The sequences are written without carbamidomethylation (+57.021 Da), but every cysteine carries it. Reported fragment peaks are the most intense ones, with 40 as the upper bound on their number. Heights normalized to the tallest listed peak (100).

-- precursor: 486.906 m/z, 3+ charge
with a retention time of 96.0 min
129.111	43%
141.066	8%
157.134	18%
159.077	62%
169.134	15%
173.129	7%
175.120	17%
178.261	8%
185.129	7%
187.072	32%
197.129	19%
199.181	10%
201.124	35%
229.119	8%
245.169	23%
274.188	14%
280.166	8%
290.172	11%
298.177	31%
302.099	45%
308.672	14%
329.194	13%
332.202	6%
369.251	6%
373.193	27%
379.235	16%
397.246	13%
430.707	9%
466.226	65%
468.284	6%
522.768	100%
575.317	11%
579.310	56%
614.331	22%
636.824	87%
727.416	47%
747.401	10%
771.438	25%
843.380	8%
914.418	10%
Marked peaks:
m/z 175.120: y1 +R
m/z 329.194: y3 +PG
m/z 308.672: y5^2 +MR
m/z 373.193: y6^2 +E
m/z 430.707: y7^2 +D
m/z 466.226: y8^2 +A
m/z 522.768: y9^2 +L
m/z 579.310: y10^2 +L
m/z 636.824: y11^2 +D
m/z 187.072: b2 +DA
m/z 302.099: b3 +D
m/z 843.380: b8
m/z 914.418: y8-17
m/z 159.077: a2
m/z 157.134: int LA-28
m/z 185.129: int LA
m/z 201.124: int DL-28
m/z 229.119: int DL
Best hit: DADLLADEMRPGR [99%]
Elemental formula: C59H99N19O22S | Calculated mass: 1457.6933 Da | Matched intensity: 63% | Cleavages seen: 9 of 12 | From protein: Probable ferredoxin reductase protein (RHE_CH01347, Q2KAI5) | Location: 134-146 | Organism: Rhizobium etli | Observed mass: 1457.696 Da | Order not fixed by the main ion series: D1-A2, M9-R10, P11-G12

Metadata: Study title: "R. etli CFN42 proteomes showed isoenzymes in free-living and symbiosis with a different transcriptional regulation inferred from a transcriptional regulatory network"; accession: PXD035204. The sample material stems from Rhizobium etli CFN 42. Sample details: strain: CFN42; material: free-living cells; setting: free-living culture; time: 6 h growth; medium: minimal medium with ammonium chloride and succinate. Cleavage enzyme: trypsin. The spectra come from LTQ, and fragmentation was by HCD.